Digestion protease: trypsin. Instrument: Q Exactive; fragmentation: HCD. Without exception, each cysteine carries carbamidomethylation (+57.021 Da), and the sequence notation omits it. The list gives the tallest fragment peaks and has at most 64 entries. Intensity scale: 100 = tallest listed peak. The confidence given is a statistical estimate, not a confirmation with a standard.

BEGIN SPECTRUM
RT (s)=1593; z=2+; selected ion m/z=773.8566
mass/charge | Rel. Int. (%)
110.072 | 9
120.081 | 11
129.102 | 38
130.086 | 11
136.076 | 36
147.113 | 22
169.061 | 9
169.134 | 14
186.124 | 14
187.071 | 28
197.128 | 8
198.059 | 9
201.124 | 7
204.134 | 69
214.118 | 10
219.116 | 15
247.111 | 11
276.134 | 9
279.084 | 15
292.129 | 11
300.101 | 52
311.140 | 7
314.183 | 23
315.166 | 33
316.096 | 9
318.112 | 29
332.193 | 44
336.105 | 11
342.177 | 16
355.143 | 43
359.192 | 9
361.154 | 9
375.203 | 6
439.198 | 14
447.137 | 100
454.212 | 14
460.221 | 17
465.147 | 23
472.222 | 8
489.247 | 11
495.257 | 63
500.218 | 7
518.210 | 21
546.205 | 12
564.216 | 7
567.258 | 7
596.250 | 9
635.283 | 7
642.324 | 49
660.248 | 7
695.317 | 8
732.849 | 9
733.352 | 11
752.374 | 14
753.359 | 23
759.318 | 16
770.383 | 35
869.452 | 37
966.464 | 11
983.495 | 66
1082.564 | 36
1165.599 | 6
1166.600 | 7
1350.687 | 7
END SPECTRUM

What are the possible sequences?
EGMM(ox)VNVQFYQGK - near certain, 99%

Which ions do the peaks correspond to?
120.08 is immonium F | 129.10 is y1-H2O | 130.09 is y1-NH3 | 136.08 is immonium Y | 147.11 is y1 | 169.06 is b2-H2O | 186.12 is y2-H2O | 187.07 is b2 | 204.13 is y2 | 214.12 is VN internal | 219.12 is M(ox)V-CO internal | 247.11 is M(ox)V internal | 276.13 is QF internal | 279.08 is MM(ox) internal | 292.13 is YQ internal | 300.10 is b3-H2O | 311.14 is FY internal | 314.18 is y3-H2O | 315.17 is y3-NH3 | 318.11 is b3 | 332.19 is y3 | 336.11 is GMM(ox) internal | 342.18 is NVQ internal | 361.15 is M(ox)VN internal | 375.20 is VQF internal | 439.20 is QFY internal | 447.14 is b4-H2O | 460.22 is M(ox)VNV internal | 465.15 is b4 | 489.25 is NVQF internal | 495.26 is y4 | 500.22 is b5-CH4SO | 546.21 is b5-H2O | 564.22 is b5 | 567.26 is QFYQ internal | 642.32 is y5 | 660.25 is b6-H2O | 753.36 is y6-NH3 | 759.32 is b7-H2O | 770.38 is y6 | 869.45 is y7 | 966.46 is y8-NH3 | 983.50 is y8 | 1082.56 is y9 | 1165.60 is y10-CH4SO | 1166.60 is y10-CH4SO 13C